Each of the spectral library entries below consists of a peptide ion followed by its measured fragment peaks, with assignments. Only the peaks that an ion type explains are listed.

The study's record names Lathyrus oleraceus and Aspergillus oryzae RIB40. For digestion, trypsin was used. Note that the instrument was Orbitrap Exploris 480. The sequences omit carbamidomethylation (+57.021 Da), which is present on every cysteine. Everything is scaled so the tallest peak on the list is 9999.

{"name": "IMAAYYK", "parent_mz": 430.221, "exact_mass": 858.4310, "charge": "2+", "mass_to_charge": [129.102, 130.087, 136.076, 147.113, 217.137, 245.132, 274.123, 292.167, 306.144, 310.175, 437.187, 473.238, 544.276, 615.313, 746.356], "I": [2181, 1179, 5179, 2728, 9999, 1421, 1641, 722, 3296, 5951, 1086, 2432, 1905, 8112, 6835], "assignment": ["y1-H2O", "y1-NH3", "imm Y", "y1", "a2", "b2", "int MAA", "y2-H2O", "int AAY", "y2", "int MAAY", "y3", "y4", "y5", "y6"]}
Confidence: firm